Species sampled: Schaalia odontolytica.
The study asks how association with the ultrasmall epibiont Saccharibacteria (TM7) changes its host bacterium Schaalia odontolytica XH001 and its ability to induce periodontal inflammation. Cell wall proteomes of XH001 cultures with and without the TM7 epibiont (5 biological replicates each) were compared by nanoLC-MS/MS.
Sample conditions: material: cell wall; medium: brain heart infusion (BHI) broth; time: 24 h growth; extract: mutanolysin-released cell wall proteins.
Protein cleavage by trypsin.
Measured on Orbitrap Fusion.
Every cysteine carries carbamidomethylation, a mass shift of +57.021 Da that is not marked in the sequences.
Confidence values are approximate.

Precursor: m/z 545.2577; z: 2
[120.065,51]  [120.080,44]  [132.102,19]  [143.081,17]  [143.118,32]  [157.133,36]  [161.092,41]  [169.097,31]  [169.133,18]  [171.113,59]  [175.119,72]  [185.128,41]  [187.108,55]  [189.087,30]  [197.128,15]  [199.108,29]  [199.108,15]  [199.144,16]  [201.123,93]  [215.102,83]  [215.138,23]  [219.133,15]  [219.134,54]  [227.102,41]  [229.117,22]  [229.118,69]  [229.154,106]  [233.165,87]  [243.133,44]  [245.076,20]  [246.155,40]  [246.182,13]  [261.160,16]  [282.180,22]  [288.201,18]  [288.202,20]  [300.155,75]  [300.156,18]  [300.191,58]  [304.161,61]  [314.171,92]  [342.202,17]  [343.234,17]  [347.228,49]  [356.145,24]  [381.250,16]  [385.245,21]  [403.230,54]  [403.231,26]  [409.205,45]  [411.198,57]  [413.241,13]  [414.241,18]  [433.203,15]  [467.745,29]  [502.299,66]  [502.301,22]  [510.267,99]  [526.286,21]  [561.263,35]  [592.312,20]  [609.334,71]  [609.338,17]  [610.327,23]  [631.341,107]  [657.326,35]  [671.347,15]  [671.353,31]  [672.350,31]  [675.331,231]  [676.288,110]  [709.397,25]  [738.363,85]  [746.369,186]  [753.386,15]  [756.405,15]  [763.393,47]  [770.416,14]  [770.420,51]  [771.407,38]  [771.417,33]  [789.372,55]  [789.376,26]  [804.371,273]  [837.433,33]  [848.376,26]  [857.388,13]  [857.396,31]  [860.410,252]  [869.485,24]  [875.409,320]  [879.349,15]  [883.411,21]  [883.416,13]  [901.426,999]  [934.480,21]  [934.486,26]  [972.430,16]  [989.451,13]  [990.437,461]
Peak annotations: 175.12 (y1 +R) | 304.16 (y2 +E) | 403.23 (y3 +V) | 502.30 (y4 +V) | 631.34 (y5 +E) | 746.37 (y6 +D) | 875.41 (y7 +E) | 990.44 (y8 +D) | 215.10 (b2 +VD) | 857.40 (y7-H2O) | 972.43 (y8-H2O) | 187.11 (a2)
Hits: {"VDEDEVVER": 0.99}
PTMs: none | Calculated mass: 1088.4986 Da | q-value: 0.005 | Protein: Adenylate kinase (adk, A0A0V8RY39) | Organism: Schaalia odontolytica | Precursor neutral mass: 1088.501 Da | Peptide ends: one end was not made by the enzyme